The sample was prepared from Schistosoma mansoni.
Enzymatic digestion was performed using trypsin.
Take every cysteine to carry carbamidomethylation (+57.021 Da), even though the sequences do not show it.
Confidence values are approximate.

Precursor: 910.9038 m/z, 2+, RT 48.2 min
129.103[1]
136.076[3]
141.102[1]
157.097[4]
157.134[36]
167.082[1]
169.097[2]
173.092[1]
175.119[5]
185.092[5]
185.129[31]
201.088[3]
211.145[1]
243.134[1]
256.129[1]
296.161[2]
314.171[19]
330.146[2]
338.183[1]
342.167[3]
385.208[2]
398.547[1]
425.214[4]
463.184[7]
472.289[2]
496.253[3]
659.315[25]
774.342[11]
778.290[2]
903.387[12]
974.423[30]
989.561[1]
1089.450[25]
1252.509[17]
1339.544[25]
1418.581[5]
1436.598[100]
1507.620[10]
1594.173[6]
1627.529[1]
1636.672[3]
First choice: AIEAPSYDAEDYASYR
Certainty: near certain
Modifications: none
Formula: C80H113N19O30
Precursor mass error: +1.6 ppm
Backbone bonds with an ion: 14 of 15
Neutral mass: 1819.793 Da
Labelled peaks: 136.076 = imm Y | 141.102 = int. AP-CO | 157.097 = int. PS-CO | 157.134 = a2 | 167.082 = int. PS-H2O | 169.097 = int. AP | 173.092 = int. EA-CO | 175.119 = y1 | 185.092 = int. PS | 185.129 = b2 | 201.088 = int. EA | 243.134 = int. IE | 256.129 = int. APS | 296.161 = b3-H2O | 314.171 = b3 | 338.183 = y2 | 385.208 = b4 | 425.214 = y3 | 463.184 = int. PSYD | 496.253 = y4 | 659.315 = y5 | 774.342 = y6 | 903.387 = y7 | 974.423 = y8 | 1089.450 = y9 | 1252.509 = y10 | 1339.544 = y11 | 1418.581 = y12-H2O | 1436.598 = y12 | 1636.672 = y14